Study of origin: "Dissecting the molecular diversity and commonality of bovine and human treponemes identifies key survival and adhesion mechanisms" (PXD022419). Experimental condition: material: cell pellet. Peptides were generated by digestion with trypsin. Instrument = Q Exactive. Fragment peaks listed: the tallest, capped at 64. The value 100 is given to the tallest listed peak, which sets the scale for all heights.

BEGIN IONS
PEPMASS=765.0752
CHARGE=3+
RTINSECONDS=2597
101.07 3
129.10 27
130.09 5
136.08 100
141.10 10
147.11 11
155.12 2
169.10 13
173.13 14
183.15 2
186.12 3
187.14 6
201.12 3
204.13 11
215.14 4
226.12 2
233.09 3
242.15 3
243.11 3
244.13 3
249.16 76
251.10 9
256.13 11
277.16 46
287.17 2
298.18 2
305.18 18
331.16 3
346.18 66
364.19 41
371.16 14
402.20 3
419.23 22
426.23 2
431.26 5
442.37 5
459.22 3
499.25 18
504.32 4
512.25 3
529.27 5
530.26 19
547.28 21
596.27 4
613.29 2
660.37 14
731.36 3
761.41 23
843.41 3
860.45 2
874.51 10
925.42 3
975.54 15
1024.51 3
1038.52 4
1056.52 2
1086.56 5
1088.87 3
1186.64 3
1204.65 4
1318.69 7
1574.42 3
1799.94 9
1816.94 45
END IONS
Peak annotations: 101.07: imm. Q, 129.10: y1-H2O, 130.09: y1-NH3, 136.08: imm. Y, 141.10: int(PA-CO), 147.11: y1, 169.10: int(PA), 173.13: int(SL-CO), 186.12: y2-H2O, 187.14: int(TL-CO), 201.12: int(SL), 204.13: y2, 215.14: int(TL), 233.09: int(YS-H2O), 242.15: int(IQ), 243.11: int(QN), 244.13: int(DK), 249.16: a2, 251.10: int(YS), 256.13: int(PAS), 277.16: b2, 287.17: y3-H2O, 298.18: int(SLP), 305.18: y3, 331.16: int(SDK), 346.18: b3-H2O, 364.19: b3, 371.16: int(PASD), 402.20: y4-NH3, 419.23: y4, 459.22: int(DKNT), 499.25: int(PASDK), 529.27: y5-H2O, 530.26: y5-NH3, 547.28: y5, 613.29: int(PASDKN), 660.37: y6, 761.41: y7, 860.45: y16++, 874.51: y8, 975.54: y9, 1086.56: y10-NH3, 1186.64: y11-H2O, 1204.65: y11, 1318.69: y12, 1799.94: y17-NH3, 1816.94: y17
Peptide: LYSLPASDKNTQTLTIQNTGK [0.99]
Modified residues: none; Calculated mass: 2292.1961 Da; Share of listed intensity explained: 93%; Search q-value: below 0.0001; Measured neutral mass: 2292.204 Da; Order not shown by the fragments: L1-Y2, A6-K9, T11-Q12